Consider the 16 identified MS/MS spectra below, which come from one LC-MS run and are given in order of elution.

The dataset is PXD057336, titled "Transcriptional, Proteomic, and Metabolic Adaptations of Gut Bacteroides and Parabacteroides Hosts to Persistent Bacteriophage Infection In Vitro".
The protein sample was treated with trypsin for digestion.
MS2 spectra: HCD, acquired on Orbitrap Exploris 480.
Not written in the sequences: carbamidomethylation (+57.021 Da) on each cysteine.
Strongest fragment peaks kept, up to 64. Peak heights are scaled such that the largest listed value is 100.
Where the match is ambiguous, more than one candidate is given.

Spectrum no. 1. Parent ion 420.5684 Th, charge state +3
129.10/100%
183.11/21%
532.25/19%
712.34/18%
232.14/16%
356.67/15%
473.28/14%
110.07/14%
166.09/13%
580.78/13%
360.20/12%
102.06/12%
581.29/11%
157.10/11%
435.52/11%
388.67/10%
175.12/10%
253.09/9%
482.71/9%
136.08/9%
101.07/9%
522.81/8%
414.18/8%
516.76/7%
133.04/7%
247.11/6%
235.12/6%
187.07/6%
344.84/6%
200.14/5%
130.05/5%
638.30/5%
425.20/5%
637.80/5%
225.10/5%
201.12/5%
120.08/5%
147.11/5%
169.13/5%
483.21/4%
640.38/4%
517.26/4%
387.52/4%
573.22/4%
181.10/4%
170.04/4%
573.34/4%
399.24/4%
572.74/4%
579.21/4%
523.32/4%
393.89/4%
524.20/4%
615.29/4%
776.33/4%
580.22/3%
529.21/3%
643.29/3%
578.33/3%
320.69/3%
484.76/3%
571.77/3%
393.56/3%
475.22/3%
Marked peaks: 232.14 y2 | 473.28 y4 | 360.20 y3 | 175.12 y1 | 101.07 imm. Q | 640.38 b6 | 320.69 b6++
Candidates:
1) KLVNQGM(+15.99)IQGR | 90%
Calculated monoisotopic mass: 1258.6816 Da; Cleavages seen: 5 of 10; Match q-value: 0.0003; Order not fixed by the main ion series: K1-G6

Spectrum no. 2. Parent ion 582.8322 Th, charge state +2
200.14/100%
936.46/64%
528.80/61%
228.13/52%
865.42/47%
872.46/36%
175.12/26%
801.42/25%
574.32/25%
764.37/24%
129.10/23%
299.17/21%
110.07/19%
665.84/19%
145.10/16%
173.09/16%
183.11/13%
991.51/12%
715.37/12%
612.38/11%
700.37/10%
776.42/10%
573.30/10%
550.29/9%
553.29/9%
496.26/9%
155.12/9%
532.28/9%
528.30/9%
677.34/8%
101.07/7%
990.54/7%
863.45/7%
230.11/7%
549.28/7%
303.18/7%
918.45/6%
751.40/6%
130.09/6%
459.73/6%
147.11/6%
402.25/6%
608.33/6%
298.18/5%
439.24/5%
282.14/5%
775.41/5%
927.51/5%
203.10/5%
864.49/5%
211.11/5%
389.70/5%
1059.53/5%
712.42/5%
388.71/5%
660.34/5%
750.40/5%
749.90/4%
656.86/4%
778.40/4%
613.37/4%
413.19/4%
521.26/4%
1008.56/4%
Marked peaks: 175.12 y1 | 574.32 prec-NH3++ | 110.07 imm. H | 101.07 imm. Q | 990.54 b8 | 439.24 b7++ | 389.70 b6++ | 750.40 a6 | 778.40 b6 | 1008.56 y8
Candidates:
1) RNQLHEVIR | 85%
Calculated monoisotopic mass: 1163.6523 Da; Cleavages seen: 4 of 8; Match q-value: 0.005; Order not fixed by the main ion series: N2-E6
Further peaks fit a co-eluting peptide: NLATSQM(+15.99)VQR [z=2] - 228.13 b2 | 299.17 b3 | 303.18 y2 | 402.25 y3 | 549.28 y4 | 677.34 y5 | 764.37 y6 | 865.42 y7 | 936.46 y8

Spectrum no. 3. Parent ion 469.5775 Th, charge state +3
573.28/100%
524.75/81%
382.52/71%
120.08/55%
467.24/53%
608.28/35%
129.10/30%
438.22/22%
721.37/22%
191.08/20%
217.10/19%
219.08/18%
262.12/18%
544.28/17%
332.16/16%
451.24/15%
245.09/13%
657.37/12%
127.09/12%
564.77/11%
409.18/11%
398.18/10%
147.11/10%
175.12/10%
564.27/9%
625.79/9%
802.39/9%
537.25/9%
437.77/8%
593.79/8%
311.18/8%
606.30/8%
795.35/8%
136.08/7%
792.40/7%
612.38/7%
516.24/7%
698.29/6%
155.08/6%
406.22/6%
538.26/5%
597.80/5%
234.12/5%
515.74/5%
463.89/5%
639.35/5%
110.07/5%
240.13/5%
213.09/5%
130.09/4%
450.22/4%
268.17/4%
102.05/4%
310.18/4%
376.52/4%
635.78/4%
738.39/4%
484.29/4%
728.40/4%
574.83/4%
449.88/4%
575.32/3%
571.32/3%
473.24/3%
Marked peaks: 120.08 b2-NH3++ | 398.18 y6++ | 175.12 y1 | 795.35 y6 | 612.38 b5 | 698.29 y5 | 538.26 y4 | 102.05 imm. E | 484.29 b4
Candidates:
1) VREVKPCSFER | 90%
Calculated monoisotopic mass: 1405.7136 Da; Cleavages seen: 5 of 10; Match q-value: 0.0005; Order not fixed by the main ion series: V1-V4, S8-E10
Further peaks fit a co-eluting peptide: M(+15.99)AIANTM(+15.99)R [z=2] - 219.08 b2 | 332.16 b3 | 537.25 y4 | 608.28 y5 | 721.37 y6 | 792.40 y7

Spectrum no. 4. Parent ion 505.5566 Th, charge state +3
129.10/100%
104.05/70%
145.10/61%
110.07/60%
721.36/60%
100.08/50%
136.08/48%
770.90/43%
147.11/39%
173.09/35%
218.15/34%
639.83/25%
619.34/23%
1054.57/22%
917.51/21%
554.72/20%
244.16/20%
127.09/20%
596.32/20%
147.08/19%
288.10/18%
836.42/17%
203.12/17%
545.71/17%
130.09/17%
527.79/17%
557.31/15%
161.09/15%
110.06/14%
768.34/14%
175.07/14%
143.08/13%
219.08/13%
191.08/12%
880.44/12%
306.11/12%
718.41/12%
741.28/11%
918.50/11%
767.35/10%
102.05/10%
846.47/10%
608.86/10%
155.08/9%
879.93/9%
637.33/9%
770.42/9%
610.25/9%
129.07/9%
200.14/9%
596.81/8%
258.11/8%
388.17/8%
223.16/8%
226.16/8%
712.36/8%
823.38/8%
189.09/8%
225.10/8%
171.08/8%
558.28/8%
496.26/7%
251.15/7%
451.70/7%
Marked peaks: 129.10 y1-H2O | 104.05 imm. M | 110.07 imm. H | 136.08 imm. Y | 147.11 y1 | 554.72 b9++ | 244.16 y2 | 545.71 b9-H2O++ | 130.09 y1-NH3 | 741.28 b6 | 102.05 imm. E | 637.33 y5 | 610.25 b5 | 223.16 a2 | 226.16 y2-H2O | 251.15 b2
Candidates:
1) HLDDEMHETYPK | 99%
Calculated monoisotopic mass: 1513.6507 Da; Cleavages seen: 7 of 11; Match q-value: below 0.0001; Order not fixed by the main ion series: H1-L2, D3-E5, E8-T9
Further peaks fit a co-eluting peptide: ATSSMVYSHHAQVSNSIAK [z=4] - 173.09 b2 | 218.15 y2 | 619.34 y6 | 718.41 y7 | 917.51 y9 | 1054.57 y10

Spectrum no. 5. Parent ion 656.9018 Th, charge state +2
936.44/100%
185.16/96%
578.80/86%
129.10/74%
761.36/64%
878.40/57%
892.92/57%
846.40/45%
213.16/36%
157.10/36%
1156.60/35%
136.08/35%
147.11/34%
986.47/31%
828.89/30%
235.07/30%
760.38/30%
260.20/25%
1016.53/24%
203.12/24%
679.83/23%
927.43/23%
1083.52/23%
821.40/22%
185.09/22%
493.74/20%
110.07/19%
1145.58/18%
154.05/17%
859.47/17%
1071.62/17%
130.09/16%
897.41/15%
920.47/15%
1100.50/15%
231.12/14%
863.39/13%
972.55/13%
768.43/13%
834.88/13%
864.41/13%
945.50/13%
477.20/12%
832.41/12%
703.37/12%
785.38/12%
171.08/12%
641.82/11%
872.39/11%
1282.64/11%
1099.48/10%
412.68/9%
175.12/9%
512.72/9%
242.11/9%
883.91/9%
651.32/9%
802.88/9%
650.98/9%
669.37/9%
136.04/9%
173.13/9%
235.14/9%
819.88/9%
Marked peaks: 760.38 y7 | 859.47 y8 | 1071.62 y10 | 972.55 y9 | 175.12 y1
Candidates:
1) KIVIVSSSPQVR | 90%
Calculated monoisotopic mass: 1311.7874 Da; Cleavages seen: 5 of 11; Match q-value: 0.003; Order not fixed by the main ion series: K1-I2, S6-V11

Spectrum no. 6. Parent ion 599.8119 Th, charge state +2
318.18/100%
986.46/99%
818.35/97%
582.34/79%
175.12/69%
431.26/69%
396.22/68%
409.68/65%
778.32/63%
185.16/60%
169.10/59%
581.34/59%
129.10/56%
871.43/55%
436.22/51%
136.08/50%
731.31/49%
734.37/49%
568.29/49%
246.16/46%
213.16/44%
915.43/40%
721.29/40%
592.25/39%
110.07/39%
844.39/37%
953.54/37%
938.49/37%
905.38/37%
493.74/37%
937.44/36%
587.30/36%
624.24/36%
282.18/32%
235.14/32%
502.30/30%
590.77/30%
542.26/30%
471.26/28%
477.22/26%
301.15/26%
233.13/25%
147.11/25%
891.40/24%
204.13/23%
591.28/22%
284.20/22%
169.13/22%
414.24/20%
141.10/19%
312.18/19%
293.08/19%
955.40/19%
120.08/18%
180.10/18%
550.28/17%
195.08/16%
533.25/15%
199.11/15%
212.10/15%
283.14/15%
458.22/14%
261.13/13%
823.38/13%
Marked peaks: 986.46 y8 | 175.12 y1 | 185.16 a2 | 731.31 y5 | 213.16 b2 | 915.43 y7 | 110.07 imm. H | 844.39 y6 | 493.74 y8++ | 284.20 b3 | 312.18 y2 | 550.28 y9++ | 458.22 y7++
Candidates:
1) VLAALCCVHR | 99%
Calculated monoisotopic mass: 1197.6111 Da; Cleavages seen: 7 of 9; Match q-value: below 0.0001; Order not fixed by the main ion series: C6-V8

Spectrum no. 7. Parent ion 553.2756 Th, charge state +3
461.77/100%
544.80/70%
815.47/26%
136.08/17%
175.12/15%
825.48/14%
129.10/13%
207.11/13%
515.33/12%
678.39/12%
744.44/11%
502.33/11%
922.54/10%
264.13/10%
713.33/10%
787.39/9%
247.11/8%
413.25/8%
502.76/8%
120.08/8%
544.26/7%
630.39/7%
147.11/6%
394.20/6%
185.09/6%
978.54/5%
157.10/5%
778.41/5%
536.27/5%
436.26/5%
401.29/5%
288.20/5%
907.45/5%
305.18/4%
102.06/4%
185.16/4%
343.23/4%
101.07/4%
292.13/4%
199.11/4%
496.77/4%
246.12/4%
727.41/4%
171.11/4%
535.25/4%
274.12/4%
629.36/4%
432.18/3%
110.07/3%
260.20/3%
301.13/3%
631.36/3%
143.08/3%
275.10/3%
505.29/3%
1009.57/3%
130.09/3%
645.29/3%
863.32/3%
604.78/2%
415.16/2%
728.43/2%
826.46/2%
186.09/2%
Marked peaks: 136.08 imm. Y | 175.12 y1 | 515.33 y5 | 678.39 y6 | 432.18 b8-H2O++ | 110.07 imm. H | 301.13 b2
Candidates:
1) YHPHGDSSVYGALVR | 90%
Calculated monoisotopic mass: 1656.8009 Da; Cleavages seen: 4 of 14; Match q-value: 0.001; Order not fixed by the main ion series: Y1-H2, P3-V9, G11-V14
Further peaks fit a co-eluting peptide: QYANQTLLR [z=2] - 288.20 y2 | 292.13 b2 | 401.29 y3 | 502.33 y4 | 630.39 y5 | 744.44 y6 | 815.47 y7 | 978.54 y8

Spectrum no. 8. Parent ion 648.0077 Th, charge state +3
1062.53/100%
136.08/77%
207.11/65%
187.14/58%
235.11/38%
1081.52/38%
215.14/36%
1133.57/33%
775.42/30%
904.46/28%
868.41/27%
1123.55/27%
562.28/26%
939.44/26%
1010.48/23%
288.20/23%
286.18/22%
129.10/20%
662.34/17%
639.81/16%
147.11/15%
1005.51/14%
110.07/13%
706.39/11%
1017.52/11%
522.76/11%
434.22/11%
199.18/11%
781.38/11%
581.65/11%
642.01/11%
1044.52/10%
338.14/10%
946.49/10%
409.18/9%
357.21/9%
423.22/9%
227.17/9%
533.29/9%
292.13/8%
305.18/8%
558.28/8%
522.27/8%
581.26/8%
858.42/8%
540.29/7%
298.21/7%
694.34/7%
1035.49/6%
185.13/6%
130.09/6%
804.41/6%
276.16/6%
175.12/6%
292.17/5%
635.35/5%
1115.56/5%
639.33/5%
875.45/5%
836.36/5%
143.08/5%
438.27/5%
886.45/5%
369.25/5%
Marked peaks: 1123.55 y9 | 562.28 y9++ | 288.20 y2 | 110.07 imm. H | 706.39 b7 | 642.01 prec-H2O+++ | 338.14 b3 | 409.18 b4 | 522.27 b5 | 540.29 y4 | 175.12 y1 | 635.35 b6 | 875.45 b16-H2O++
Candidates:
1) EAHAIIAIPEDNKHDLR | 90%
Calculated monoisotopic mass: 1941.0068 Da; Cleavages seen: 9 of 16; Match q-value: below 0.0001; Order not fixed by the main ion series: E1-H3, P9-K13, H14-D15
Further peaks fit a co-eluting peptide: YAGTELEVEGTK [z=2] - 147.11 y1 | 235.11 b2 | 292.13 b3 | 305.18 y3 | 434.22 y4 | 533.29 y5 | 662.34 y6 | 775.42 y7 | 904.46 y8 | 1005.51 y9 | 1062.53 y10 | 1133.57 y11

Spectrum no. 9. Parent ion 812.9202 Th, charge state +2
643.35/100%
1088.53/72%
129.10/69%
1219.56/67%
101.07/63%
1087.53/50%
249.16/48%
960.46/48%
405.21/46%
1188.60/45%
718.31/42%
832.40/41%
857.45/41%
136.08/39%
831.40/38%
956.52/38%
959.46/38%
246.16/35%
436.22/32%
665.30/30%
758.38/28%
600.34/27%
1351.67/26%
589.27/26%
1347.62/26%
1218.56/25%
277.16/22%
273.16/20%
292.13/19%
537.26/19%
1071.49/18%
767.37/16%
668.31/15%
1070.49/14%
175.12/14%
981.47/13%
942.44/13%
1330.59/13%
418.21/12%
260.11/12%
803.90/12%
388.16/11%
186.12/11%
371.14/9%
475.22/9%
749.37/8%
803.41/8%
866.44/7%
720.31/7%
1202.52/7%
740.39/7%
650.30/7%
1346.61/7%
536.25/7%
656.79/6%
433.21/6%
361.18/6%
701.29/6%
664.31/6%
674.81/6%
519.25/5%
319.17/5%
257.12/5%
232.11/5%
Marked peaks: 643.35 y6 | 1188.60 y11 | 857.45 y8 | 136.08 imm. Y | 956.52 y9 | 436.22 b4 | 758.38 y7 | 1351.67 y12 | 273.16 b3 | 537.26 b5 | 767.37 b7 | 668.31 b6 | 175.12 y1 | 981.47 b9 | 418.21 b4-H2O | 803.90 prec-NH3++ | 749.37 b7-H2O | 803.41 prec-H2O++ | 866.44 b8 | 740.39 y13++ | 650.30 b6-H2O | 433.21 y4 | 519.25 b5-H2O
Candidates:
1) SGKYTMVVDPINSGR at M+1 | 90%
Calculated monoisotopic mass: 1622.8086 Da; Cleavages seen: 10 of 14; Order not fixed by the main ion series: S1-G2, P10-I11, N12-G14
Further peaks fit a co-eluting peptide: LYQMQQLENNDAR [z=2] - 246.16 y2 | 277.16 b2 | 361.18 y3 | 405.21 b3 | 475.22 y4 | 536.25 b4 | 589.27 y5 | 664.31 b5 | 718.31 y6 | 831.40 y7 | 959.46 y8 | 1218.56 y10 | 1346.61 y11

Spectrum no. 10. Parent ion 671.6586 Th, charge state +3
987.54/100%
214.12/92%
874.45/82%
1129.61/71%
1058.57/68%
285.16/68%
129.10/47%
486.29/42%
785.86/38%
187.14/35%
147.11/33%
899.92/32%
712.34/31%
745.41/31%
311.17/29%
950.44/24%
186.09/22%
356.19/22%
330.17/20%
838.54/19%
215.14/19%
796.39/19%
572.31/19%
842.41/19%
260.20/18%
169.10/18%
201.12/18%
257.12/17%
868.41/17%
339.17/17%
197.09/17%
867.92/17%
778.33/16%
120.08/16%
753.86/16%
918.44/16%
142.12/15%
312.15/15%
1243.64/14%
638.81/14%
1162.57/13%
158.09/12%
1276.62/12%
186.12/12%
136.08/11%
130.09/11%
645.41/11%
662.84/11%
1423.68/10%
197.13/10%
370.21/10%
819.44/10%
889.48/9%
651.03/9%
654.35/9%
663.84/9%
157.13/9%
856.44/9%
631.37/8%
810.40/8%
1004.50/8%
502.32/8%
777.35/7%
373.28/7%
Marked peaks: 129.10 y1-H2O | 785.86 y13++ | 187.14 a2 | 147.11 y1 | 899.92 y15++ | 712.34 y12++ | 950.44 y16++ | 330.17 b3 | 215.14 b2 | 842.41 y14++ | 867.92 y15-CH4SO++ | 120.08 imm. F | 753.86 y13-CH4SO++ | 918.44 y16-CH4SO++ | 312.15 b3-H2O | 638.81 y11++ | 1162.57 y10 | 1276.62 y11 | 130.09 y1-NH3 | 645.41 y5 | 1423.68 y12 | 197.13 b2-H2O | 889.48 y7 | 810.40 y14-CH4SO++ | 1004.50 y8 | 777.35 y13-NH3++
Candidates:
1) ITDIM(+15.99)FNGTDEDLRQTK | 99%
Calculated monoisotopic mass: 2011.9521 Da; Cleavages seen: 11 of 16; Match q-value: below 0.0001; Order not fixed by the main ion series: G8-T9, E11-D12, L13-T16
Further peaks fit a co-eluting peptide: VNAALENEEIIK [z=2] - 214.12 b2 | 260.20 y2 | 285.16 b3 | 356.19 b4 | 373.28 y3 | 502.32 y4 | 631.37 y5 | 745.41 y6 | 874.45 y7 | 987.54 y8 | 1058.57 y9 | 1129.61 y10 | 1243.64 y11

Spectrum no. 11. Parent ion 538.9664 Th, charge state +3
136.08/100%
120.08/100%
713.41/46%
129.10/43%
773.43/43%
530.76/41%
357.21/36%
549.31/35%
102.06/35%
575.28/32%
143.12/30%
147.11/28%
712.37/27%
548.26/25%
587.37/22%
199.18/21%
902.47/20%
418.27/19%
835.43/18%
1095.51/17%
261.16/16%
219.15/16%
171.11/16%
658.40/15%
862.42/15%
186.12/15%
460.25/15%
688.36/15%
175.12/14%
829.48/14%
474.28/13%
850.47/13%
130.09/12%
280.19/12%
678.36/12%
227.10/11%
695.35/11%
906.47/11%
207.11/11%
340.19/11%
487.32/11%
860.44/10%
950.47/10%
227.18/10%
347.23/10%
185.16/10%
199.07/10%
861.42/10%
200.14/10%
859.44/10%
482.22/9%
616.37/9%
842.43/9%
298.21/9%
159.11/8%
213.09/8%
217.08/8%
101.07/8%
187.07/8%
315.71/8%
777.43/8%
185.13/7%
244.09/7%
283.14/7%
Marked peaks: 120.08 imm. F | 713.41 y6 | 129.10 y1-H2O | 773.43 b7 | 357.21 y6++ | 102.06 imm. E | 147.11 y1 | 587.37 b5 | 902.47 b8 | 261.16 y2 | 658.40 b6 | 474.28 b4 | 130.09 y1-NH3 | 340.19 internal PEL | 487.32 y4 | 616.37 y5
Candidates:
1) LRGFIADEPELINK | 99%
Calculated monoisotopic mass: 1613.8777 Da; Cleavages seen: 9 of 13; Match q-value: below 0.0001; Order not fixed by the main ion series: L1-F4
Further peaks fit a co-eluting peptide: ESFYMASLK [z=2] - 217.08 b2 | 347.23 y3 | 418.27 y4 | 549.31 y5 | 712.37 y6 | 859.44 y7

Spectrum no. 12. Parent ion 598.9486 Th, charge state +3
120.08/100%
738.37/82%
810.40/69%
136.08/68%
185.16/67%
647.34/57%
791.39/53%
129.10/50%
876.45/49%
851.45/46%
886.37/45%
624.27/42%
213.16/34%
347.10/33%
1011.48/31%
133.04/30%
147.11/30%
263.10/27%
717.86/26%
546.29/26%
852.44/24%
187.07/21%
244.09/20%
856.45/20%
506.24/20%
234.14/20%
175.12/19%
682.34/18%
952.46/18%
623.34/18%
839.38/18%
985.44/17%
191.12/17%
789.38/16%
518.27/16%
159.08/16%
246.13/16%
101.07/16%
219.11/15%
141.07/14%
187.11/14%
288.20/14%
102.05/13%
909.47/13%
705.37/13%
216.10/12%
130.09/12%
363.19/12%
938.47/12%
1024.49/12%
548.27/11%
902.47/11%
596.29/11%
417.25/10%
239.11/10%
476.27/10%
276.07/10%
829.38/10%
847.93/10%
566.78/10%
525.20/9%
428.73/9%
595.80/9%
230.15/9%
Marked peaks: 120.08 imm. F | 810.40 y6 | 136.08 imm. Y | 647.34 y5 | 886.37 b8 | 624.27 b6 | 263.10 b5++ | 546.29 y4 | 175.12 y1 | 985.44 b9 | 288.20 y2 | 102.05 imm. E | 909.47 y7 | 1024.49 y8 | 417.25 y3 | 239.11 b2 | 525.20 b5
Candidates:
1) THNDGVFDVYTEEIR | 99%
Calculated monoisotopic mass: 1793.8220 Da; Cleavages seen: 11 of 14; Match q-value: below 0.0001; Order not fixed by the main ion series: T1-H2, N3-G5
Further peaks fit a co-eluting peptide: ADCIDFLESK [z=2] - 147.11 y1 | 187.07 b2 | 234.14 y2 | 347.10 b3 | 363.19 y3 | 476.27 y4 | 623.34 y5 | 738.37 y6 | 851.45 y7 | 1011.48 y8

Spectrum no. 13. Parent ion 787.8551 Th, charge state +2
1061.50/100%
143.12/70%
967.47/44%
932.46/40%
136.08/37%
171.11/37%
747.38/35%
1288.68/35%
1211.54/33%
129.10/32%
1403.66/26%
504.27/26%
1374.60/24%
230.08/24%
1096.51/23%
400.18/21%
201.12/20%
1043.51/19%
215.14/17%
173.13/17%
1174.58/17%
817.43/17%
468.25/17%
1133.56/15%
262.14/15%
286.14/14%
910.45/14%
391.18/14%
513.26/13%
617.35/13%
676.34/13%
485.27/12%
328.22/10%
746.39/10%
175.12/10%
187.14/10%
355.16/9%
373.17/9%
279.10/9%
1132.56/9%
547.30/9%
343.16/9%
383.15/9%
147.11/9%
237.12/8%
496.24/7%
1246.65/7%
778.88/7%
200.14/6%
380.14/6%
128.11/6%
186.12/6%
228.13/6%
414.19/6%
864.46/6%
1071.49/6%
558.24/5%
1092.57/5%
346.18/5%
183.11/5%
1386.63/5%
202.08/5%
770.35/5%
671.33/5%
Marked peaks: 967.47 y8 | 136.08 imm. Y | 747.38 y6 | 1211.54 y10 | 1374.60 y11 | 1096.51 y9 | 201.12 b2 | 173.13 a2 | 910.45 y7 | 676.34 y5 | 175.12 y1 | 547.30 y4 | 380.14 internal TYD | 346.18 b3-H2O | 183.11 b2-H2O
Candidates:
1) VTYDEGYAEQMLR | 90%
Calculated monoisotopic mass: 1573.7083 Da; Cleavages seen: 9 of 12; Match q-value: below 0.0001; Order not fixed by the main ion series: V1-T2, Q10-L12
Further peaks fit a co-eluting peptide: AVDNIEDAEILEDK [z=2] - 147.11 y1 | 171.11 b2 | 262.14 y2 | 286.14 b3 | 391.18 y3 | 400.18 b4 | 504.27 y4 | 617.35 y5 | 746.39 y6 | 817.43 y7 | 932.46 y8 | 1061.50 y9 | 1174.58 y10 | 1403.66 y12

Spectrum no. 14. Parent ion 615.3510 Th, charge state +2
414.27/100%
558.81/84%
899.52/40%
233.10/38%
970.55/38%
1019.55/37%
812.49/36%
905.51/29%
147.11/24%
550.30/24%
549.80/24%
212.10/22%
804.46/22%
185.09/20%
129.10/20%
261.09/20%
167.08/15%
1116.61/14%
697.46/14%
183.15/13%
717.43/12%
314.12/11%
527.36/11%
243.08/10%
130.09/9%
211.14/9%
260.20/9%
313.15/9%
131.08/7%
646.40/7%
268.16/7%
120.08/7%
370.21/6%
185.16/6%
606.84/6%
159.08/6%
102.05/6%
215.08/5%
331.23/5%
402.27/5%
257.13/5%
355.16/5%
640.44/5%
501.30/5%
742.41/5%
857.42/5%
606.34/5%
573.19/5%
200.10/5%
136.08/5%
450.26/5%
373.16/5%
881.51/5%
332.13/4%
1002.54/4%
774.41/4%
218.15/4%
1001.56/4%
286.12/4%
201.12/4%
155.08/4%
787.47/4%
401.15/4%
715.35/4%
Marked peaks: 558.81 y11++ | 1019.55 y10 | 905.51 y9 | 147.11 y1 | 550.30 y11-NH3++ | 549.80 y11-H2O++ | 804.46 y8 | 129.10 y1-H2O | 1116.61 y11 | 183.15 a2 | 717.43 y7 | 130.09 y1-NH3 | 211.14 b2 | 260.20 y2 | 313.15 internal PNT | 646.40 y6 | 606.84 prec-NH3++ | 331.23 y3 | 402.27 y4 | 606.34 prec-H2O++ | 715.35 b7
Candidates:
1) IPNTSAMLAALK | 99%
Calculated monoisotopic mass: 1228.6849 Da; Cleavages seen: 11 of 11; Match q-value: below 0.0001; Order not fixed by the main ion series: none

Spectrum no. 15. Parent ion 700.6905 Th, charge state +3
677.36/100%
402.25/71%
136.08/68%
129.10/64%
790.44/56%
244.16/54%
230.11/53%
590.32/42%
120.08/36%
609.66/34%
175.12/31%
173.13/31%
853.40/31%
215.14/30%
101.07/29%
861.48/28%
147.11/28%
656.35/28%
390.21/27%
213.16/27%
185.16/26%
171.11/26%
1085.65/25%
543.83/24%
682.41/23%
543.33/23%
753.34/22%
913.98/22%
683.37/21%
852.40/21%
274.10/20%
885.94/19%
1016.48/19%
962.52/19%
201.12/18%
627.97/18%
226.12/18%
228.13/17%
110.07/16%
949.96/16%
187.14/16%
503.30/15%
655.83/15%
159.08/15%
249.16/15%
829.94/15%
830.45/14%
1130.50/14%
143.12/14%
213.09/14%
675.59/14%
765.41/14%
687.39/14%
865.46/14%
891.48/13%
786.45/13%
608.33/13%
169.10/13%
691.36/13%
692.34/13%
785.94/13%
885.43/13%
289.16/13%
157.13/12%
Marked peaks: 677.36 y7 | 136.08 imm. Y | 790.44 y8 | 590.32 y6 | 175.12 y1 | 861.48 y9 | 390.21 y4 | 962.52 y10 | 503.30 y5 | 289.16 y3
Candidates:
1) VPLKEM(+15.99)SSYSTALSSLTGGR | 90%
Calculated monoisotopic mass: 2099.0569 Da; Cleavages seen: 9 of 19; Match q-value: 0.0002; Order not fixed by the main ion series: V1-S10

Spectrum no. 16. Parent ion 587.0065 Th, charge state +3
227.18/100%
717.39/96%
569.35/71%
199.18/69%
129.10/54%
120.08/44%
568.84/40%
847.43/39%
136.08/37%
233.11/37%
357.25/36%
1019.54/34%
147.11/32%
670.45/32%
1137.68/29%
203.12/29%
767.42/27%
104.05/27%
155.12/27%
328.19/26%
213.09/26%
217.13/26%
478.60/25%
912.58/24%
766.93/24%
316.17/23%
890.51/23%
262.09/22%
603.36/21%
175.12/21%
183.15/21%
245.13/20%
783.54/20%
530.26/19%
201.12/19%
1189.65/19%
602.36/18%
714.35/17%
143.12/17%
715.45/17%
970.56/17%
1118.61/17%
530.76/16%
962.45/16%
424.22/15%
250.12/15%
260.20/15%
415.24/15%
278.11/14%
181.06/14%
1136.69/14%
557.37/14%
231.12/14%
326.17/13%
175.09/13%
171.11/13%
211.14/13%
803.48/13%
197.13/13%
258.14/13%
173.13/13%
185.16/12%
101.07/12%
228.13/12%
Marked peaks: 227.18 b2 | 717.39 y14++ | 199.18 a2 | 120.08 imm. F | 1019.54 y10 | 767.42 y15++ iso1 | 478.60 y14+++ | 766.93 y15++ | 316.17 internal PFA | 890.51 y9 | 603.36 y6 | 175.12 y1 | 1189.65 y12 | 1118.61 y11 | 415.24 internal VPFA | 803.48 y8 | 258.14 internal LSG
Candidates:
1) ILVPFAVESSLSGVGKR | 99%
Calculated monoisotopic mass: 1758.0040 Da; Cleavages seen: 9 of 16; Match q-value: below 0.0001; Order not fixed by the main ion series: P4-F5, S10-L11, S12-K16